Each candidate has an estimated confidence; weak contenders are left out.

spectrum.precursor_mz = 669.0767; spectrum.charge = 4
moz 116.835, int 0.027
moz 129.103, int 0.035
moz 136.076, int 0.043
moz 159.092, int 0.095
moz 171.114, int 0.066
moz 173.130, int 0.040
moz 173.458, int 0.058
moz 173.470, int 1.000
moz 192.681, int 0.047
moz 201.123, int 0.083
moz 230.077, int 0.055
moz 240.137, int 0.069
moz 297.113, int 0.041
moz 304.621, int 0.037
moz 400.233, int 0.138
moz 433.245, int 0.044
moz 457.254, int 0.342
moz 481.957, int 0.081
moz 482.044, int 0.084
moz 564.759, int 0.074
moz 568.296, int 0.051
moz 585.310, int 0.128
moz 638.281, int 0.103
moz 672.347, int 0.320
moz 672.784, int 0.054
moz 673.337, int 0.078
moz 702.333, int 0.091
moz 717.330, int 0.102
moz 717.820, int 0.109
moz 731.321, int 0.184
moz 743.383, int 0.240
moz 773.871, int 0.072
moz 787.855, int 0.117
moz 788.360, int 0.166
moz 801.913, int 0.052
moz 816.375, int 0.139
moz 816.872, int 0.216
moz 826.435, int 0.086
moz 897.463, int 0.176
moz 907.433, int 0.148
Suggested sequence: NDPGHHIIEDM(ox)WLGVTVASQGPAGR
Conf.: 90%
Modified residues: oxidation on M11
Chemical formula: C115H177N35O37S
Error: +0.4 ppm
Explained intensity: 53%
Cleavages seen: 11 of 24
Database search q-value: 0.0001
Protein's organism: Homo sapiens
Neutral mass: 2672.278 Da
Order not shown by the fragments: N1-D2, P3-D10, V15-V17, P22-R25
Fragment matches: 159.092 (W immonium); 171.114 (int LG); 173.130 (int VT-CO); 201.123 (int VT); 230.077 (b2); 400.233 (y4); 457.254 (y5); 564.759 (b10^2); 568.296 (y6-NH3); 585.310 (y6); 638.281 (b11^2); 672.347 (y7); 731.321 (b12^2); 743.383 (y8); 787.855 (b13^2); 788.360 (b13^2+i); 816.375 (b14^2); 816.872 (b14^2+i); 907.433 (b16-H2O^2)

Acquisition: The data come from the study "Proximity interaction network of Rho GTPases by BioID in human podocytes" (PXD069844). The sample was sourced from Homo sapiens. Sample details: material: immortalized podocytes, streptavidin pulldown; treatment: BioID bait Rac1; genotype: nucleotide-free mutant. Proteins were cut into peptides with trypsin. MS/MS acquired on Orbitrap Fusion.